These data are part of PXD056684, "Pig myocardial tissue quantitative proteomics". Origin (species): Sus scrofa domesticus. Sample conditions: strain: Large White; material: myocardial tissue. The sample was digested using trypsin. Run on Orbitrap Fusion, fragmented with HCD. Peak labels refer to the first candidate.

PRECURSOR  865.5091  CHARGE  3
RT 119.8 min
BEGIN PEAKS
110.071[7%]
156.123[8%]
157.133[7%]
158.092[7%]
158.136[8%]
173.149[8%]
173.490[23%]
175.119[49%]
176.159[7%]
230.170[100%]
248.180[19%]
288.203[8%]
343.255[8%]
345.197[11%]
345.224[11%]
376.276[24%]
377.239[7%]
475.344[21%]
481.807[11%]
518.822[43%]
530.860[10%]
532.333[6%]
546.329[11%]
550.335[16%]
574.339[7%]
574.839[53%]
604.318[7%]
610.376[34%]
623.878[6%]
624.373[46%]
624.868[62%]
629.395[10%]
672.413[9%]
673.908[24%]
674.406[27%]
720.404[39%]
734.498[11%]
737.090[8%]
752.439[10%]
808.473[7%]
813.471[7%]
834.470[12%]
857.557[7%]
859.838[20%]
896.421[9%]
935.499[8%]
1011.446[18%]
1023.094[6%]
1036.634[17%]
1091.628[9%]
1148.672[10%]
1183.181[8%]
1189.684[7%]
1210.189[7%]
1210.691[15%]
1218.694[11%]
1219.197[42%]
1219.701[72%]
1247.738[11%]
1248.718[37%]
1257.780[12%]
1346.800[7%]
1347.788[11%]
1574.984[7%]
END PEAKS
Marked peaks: 175.119 (y1 +R) | 288.203 (y2 +L) | 550.335 (y4 +YV) | 1036.634 (y6 +K(tmt)E) | 518.822 (y6^2) | 1248.718 (y8 +PD) | 1347.788 (y9 +V) | 752.439 (y11^2 +GV) | 377.239 (b1 +(tmt)-F) | 734.498 (b2 +K(tmt)) | 481.807 (b4^2 +VE) | 546.329 (b5^2 +E) | 1148.672 (b6 +G) | 574.839 (b6^2) | 1247.738 (b7 +V) | 624.373 (b7^2) | 1346.800 (b8 +V) | 673.908 (b8^2) | 1023.094 (b12^2) | 158.092 (y1-NH3) | 859.838 (precursor-NH3^3) | 230.170 (whole tag) | 674.406 (b8^2+i)
Top hit: (tmt)-FK(tmt)VEEGVVPDK(tmt)EYVLR, probability 99%
Modified residues: a TMT 6/10/11-plex tag on the N-terminus, a TMT 6/10/11-plex tag on K2 and a TMT 6/10/11-plex tag on K11
Chemical formula: C112[13C]12H199N24[15N]3O32
Theoretical neutral mass: 2593.5088 Da
Precursor error: -1.3 ppm
Matched intensity: 47%
Backbone bonds with an ion: 11 of 15
Observed mass: 2593.505 Da
Probably co-isolated: (tmt)-DTGTYEDFVEGLR [z=2] - 345.224 (y3) | 604.318 (b4) | 720.404 (y6) | 896.421 (b6) | 1011.446 (b7)